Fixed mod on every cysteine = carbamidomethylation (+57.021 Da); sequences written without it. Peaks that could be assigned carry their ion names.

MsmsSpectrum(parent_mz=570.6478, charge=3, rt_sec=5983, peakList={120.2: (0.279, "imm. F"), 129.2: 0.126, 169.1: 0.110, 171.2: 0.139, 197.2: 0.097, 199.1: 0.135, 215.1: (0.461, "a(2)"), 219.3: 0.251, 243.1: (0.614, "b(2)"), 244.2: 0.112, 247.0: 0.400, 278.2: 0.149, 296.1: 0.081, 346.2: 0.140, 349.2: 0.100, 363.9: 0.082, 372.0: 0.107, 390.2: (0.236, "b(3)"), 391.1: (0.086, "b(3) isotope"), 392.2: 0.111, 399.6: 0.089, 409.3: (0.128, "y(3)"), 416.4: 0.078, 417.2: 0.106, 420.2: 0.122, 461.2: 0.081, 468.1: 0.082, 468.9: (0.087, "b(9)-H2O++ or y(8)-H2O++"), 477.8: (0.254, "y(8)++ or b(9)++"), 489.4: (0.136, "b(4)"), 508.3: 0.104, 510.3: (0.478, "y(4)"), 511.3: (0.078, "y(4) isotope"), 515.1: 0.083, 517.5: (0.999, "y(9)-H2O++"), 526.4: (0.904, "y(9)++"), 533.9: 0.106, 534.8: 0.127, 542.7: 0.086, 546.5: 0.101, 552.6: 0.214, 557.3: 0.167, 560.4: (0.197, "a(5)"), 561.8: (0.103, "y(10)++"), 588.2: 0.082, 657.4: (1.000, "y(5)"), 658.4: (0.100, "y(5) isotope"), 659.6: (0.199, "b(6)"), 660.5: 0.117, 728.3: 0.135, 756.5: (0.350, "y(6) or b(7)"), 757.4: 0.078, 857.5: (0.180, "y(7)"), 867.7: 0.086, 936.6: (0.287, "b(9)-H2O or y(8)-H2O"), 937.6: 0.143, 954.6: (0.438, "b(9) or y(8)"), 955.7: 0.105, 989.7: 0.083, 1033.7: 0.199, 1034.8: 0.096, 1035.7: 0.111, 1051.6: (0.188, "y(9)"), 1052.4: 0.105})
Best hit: LEFVVAPPTVFTFSR (99%)
Modifications: none | Chemical formula: C83H124N18O21 | Precursor error: +1.6 ppm | Bonds covered: 9 of 14 | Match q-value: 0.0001

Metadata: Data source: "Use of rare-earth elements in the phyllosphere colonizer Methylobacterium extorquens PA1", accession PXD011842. Material from Methylorubrum extorquens PA1 was analysed. Experimental condition: strain: PA1; material: bacterial cells. Protease for the digest: trypsin. Which instrument and fragmentation? Orbitrap Fusion and HCD. Fragment masses are of low resolution, good to about 0.5 m/z.